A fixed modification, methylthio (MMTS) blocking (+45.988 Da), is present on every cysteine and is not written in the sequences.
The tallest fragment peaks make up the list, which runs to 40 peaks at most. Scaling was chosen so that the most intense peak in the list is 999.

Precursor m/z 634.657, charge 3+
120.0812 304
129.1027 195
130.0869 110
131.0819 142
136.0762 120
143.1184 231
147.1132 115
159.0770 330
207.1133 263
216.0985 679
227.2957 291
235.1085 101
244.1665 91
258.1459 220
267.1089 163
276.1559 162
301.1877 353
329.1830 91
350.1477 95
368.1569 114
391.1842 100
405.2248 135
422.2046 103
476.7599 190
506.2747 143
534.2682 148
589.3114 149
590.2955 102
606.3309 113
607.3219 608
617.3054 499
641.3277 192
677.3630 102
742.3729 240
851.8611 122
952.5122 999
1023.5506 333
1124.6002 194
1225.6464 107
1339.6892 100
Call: TGGISFNTTAPLTHIDEK 99%
Mods: none
Elemental formula: C83H132N22O29
Monoisotopic mass: 1900.9531 Da
Cleavages seen: 13 of 17
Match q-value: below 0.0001
Protein's organism: Arabidopsis thaliana
Measured neutral mass: 1900.949 Da
Stretches of unproven order: T1-G2, S5-F6, P11-L12, H14-I15
Assignments:
120.0812 → immonium F
129.1027 → y1-H2O
130.0869 → y1-NH3
131.0819 → a2
147.1132 → y1
159.0770 → b2
207.1133 → int(SF-CO)
216.0985 → b3
235.1085 → int(SF)
258.1459 → y2-H2O
276.1559 → y2
301.1877 → a4
329.1830 → b4
391.1842 → y3
476.7599 → y8²⁺
641.3277 → y5
677.3630 → int(PLTHID)
742.3729 → y6
952.5122 → y8
1023.5506 → y9
1124.6002 → y10
1225.6464 → y11
1339.6892 → y12

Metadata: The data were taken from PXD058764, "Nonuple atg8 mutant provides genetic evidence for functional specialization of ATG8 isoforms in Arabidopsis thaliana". The sample was obtained from Arabidopsis thaliana. The sample: strain: Col-0; material: seedlings, 7-day-old; extract: streptavidin pull-down of biotinylated proteins, on-bead trypsin digest. The protease here was trypsin. The instrument was Orbitrap Exploris 480, and the fragmentation method was HCD.